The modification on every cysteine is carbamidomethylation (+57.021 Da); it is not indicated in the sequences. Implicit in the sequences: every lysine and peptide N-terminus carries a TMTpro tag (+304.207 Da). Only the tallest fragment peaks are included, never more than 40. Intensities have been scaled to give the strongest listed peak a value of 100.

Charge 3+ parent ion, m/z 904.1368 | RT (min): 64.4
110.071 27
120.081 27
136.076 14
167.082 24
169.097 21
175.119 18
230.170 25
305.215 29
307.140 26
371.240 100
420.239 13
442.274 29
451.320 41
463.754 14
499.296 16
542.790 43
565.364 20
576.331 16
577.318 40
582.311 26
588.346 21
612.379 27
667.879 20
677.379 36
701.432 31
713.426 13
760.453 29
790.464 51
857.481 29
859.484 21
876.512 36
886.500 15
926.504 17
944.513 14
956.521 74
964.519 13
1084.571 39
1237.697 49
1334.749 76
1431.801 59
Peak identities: imm(H) 110.071, imm(Y) 136.076, internal PA 169.097, y1 175.119, whole tag 305.215, y3 371.240, b6-18^2+ 420.239, b1 442.274, b7-18^2+ 463.754, b2 499.296, b9-98^2+ 542.790, b3 612.379, y12^2+ 667.879, b4 713.426, b6 857.481, b7-18 926.504, b7 944.513, y8 956.521, b9-98 1084.571, y11 1237.697, y12 1334.749, y13 1431.801
Interpretation: HGLTSGSAS(ph)PPPPALPLYPDPVR, 0.75; alternatively HGLTS(ph)GSASPPPPALPLYPDPVR, 0.15; alternatively HGLTSGS(ph)ASPPPPALPLYPDPVR, 0.10
Protein: Zinc finger protein 592 (ZNF592, Q92610)
Organism: Homo sapiens
Measured neutral mass: 2709.389 Da

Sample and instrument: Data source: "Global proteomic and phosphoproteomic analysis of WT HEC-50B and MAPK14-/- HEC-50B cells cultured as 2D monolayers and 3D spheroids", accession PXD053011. The biological source of the sample is Homo sapiens. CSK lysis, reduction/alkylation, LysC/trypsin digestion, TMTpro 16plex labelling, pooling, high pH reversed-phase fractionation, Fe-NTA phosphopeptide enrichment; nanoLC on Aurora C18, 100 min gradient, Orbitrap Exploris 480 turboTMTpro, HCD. The sample: strain: HEC-50B; material: cells; time: 12 days culture; extract: phosphopeptides (Fe-NTA enrichment); mixed conditions: wild type and MAPK14 knockout, 2D monolayer and 3D spheroid; fraction: 2. The enzyme used for digestion was trypsin. Acquisition details: instrument Orbitrap Exploris 480, fragmentation HCD.